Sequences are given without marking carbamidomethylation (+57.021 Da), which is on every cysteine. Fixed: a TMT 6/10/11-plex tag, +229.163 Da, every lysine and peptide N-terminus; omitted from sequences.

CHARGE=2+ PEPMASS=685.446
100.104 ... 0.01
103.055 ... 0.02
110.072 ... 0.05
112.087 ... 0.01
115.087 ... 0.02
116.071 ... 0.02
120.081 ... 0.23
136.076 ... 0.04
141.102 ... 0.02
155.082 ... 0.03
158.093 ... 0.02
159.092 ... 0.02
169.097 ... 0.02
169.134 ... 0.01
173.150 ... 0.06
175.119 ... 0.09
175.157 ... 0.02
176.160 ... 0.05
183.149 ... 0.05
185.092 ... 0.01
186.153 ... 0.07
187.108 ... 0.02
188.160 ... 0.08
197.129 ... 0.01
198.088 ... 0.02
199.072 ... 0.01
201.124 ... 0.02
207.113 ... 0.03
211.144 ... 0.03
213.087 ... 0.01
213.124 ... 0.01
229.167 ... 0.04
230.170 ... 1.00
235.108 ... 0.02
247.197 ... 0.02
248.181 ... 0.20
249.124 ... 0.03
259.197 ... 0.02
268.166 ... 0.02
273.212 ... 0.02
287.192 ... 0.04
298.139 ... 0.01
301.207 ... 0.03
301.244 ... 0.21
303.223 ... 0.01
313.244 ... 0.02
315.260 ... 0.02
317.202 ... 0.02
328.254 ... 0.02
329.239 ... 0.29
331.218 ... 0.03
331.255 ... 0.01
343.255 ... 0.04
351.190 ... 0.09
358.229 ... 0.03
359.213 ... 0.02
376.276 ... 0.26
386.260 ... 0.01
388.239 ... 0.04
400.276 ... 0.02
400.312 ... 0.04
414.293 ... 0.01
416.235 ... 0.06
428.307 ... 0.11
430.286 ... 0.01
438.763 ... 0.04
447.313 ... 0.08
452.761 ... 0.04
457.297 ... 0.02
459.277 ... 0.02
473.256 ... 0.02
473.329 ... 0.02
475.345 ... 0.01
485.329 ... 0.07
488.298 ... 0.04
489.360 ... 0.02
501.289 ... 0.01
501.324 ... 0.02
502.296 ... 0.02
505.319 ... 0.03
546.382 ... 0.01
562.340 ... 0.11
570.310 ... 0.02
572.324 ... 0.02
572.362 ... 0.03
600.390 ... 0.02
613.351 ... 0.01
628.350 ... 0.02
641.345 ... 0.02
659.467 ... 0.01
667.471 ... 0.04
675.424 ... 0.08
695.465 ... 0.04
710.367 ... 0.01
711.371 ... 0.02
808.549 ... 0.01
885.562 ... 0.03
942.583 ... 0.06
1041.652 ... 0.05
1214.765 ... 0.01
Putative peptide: VVGPILGEK
P(correct): 99%
Modifications: only the fixed ones
Theoretical neutral mass: 1368.8746 Da
Matched intensity: 49%
Species: Emiliania huxleyi
Precursor neutral mass: 1368.877 Da
Order taken from the database: P4-I5
Assigned peaks: y1 376.28, y2 505.32, y3 562.34, y4 675.42, y6 885.56, y7 942.58, y8 1041.65, b1 329.24, b2 428.31, b3 485.33, b5 695.47, b6 808.55, a1 301.24, a2 400.31, a5 667.47, GPI internal 268.17, intact tag 230.17

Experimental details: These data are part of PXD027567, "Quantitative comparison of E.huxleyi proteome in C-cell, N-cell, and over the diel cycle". The specimen is from Emiliania huxleyi. Digested with trypsin. Which instrument and fragmentation? Q Exactive HF and HCD.